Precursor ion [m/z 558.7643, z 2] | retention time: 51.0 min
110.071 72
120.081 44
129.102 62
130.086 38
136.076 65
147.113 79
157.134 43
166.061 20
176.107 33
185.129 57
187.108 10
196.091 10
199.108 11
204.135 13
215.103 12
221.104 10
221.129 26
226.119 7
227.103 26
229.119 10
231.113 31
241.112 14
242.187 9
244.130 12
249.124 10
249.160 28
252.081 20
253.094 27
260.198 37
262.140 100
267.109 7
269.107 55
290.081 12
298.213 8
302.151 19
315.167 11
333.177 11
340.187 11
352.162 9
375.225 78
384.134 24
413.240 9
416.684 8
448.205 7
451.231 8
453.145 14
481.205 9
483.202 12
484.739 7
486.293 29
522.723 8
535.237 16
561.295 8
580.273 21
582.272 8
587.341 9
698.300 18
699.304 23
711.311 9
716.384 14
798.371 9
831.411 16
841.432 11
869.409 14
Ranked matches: {"FTAVYSDEGK": "99%"}
PTMs: none | Calculated monoisotopic mass: 1115.5135 Da | Precursor mass error: +0.5 ppm | Protein: Porphobilinogen deaminase (hemC, D5RAQ3) | Residues: 259-268 | Protein's organism: Fusobacterium nucleatum | Residues whose order the peaks leave open: F1-T2, A3-V4
What each peak is:
  120.081 F immonium
  129.102 y1-H2O
  130.086 y1-NH3
  136.076 Y immonium
  147.113 y1
  187.108 y2-NH3
  204.135 y2
  221.129 a2
  231.113 b2-H2O
  249.124 b2
  302.151 b3-H2O
  315.167 y3-H2O
  333.177 y3
  448.205 y4
  535.237 y5
  698.300 y6

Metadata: The biological material was derived from Fusobacterium nucleatum subsp. nucleatum ATCC 23726. The proteins underwent trypsin digestion. Spectra were recorded on Orbitrap Fusion using HCD fragmentation.